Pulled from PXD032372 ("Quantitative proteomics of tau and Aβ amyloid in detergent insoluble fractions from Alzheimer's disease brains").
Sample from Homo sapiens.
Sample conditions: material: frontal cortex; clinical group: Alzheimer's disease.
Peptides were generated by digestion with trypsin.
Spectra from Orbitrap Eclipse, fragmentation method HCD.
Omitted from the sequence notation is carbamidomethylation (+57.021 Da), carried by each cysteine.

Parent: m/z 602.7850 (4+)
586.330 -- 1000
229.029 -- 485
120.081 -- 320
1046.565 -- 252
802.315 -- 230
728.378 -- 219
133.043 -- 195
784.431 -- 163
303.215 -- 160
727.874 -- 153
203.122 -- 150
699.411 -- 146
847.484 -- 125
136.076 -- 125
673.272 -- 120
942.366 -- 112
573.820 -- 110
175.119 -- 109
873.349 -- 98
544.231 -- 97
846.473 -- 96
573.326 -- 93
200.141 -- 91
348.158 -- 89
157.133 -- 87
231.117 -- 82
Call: VHCFEEACVMVAEFIPADRK 0.99
Matched intensity: 62%
Bond coverage: 10 of 19
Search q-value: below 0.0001
Stretches of unproven order: V1-F4, C8-M10, A12-E13, P16-D18, R19-K20
Ion assignments:
303.215 y2 +RK
586.330 y5 +PAD
699.411 y6 +I
846.473 y7 +F
1046.565 y9 +AE
573.326 y10^2 +V
544.231 b4
673.272 b5 +E
802.315 b6 +E
873.349 b7 +A
203.122 internal VM-CO
231.117 internal VM
120.081 Imm-F
133.043 Imm-C(cam)